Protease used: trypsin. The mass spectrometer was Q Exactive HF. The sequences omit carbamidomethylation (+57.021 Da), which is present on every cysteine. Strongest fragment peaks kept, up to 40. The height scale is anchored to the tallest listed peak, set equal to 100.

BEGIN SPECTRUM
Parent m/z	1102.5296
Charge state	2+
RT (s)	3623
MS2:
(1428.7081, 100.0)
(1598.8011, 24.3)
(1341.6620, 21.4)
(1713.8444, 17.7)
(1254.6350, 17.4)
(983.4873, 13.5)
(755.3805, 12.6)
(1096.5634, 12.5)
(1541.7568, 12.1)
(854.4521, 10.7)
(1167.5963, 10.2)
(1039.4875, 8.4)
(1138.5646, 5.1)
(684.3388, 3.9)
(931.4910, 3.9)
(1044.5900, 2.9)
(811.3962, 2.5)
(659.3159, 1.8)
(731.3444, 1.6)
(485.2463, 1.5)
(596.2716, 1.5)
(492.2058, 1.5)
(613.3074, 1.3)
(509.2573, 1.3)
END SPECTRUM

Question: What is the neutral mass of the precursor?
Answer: It is 2203.045 Da, since (m/z − 1.00728) × 2 gives that value.

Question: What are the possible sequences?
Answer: GFTDANGISSSALEVAAQYFR 99%

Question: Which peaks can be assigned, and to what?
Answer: {"y3": 485.25, "b5": 492.21, "y4-NH3": 596.27, "y4": 613.31, "y5": 684.34, "y6": 755.38, "y7": 854.45, "y8": 983.49, "y9": 1096.56, "y10": 1167.60, "y11": 1254.64, "y12": 1341.66, "y13": 1428.71, "y14": 1541.76, "y15": 1598.80}

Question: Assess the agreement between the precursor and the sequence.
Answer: Since the calculated m/z is 1102.5346, the error works out to -4.5 ppm.

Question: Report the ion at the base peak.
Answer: The peak at m/z 1428.7081 is y13: the last 13 residues (SSSALEVAAQYFR), charge 1+.